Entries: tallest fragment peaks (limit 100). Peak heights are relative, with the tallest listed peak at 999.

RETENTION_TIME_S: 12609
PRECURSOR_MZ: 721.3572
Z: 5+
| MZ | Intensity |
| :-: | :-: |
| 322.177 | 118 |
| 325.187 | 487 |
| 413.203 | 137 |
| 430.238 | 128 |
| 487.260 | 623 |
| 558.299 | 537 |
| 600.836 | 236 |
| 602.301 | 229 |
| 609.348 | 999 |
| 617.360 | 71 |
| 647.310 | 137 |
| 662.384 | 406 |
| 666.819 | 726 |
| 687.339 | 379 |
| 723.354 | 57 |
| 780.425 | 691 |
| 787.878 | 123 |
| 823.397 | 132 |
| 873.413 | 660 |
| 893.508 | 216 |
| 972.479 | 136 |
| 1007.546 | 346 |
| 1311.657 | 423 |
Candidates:
#1 HAHFVLDGTGPAELEAPSLDAYPEIVWEAGPSAR (strong)
Elemental formula: C163H240N42O51; Mass error: +0.5 ppm; Bond coverage: 12 of 33; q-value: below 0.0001; Protein: Fumarate hydratase class I (PP_0897, Q88PF3); Residues: 282-315
Fragment matches: 413.203 = internal-PSLD | 430.238 = y4+ | 487.260 = y5+ | 558.299 = y6+ | 602.301 = b12++ | 666.819 = b13++ | 687.339 = y7+ | 723.354 = b14++ | 787.878 = b15++ | 823.397 = b16++ | 873.413 = y8+ | 972.479 = y9+ | 1311.657 = y12+

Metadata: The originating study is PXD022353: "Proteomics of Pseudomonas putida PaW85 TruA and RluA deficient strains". Sample organism: Pseudomonas putida KT2440. Sample details: strain: PaW85 (KT2440 isogenic); material: whole cells; genotype: rluA deletion; medium: M9 glucose + casamino acids; time: mid-log phase. Proteolysis: trypsin. Instrument for these spectra: LTQ Orbitrap XL.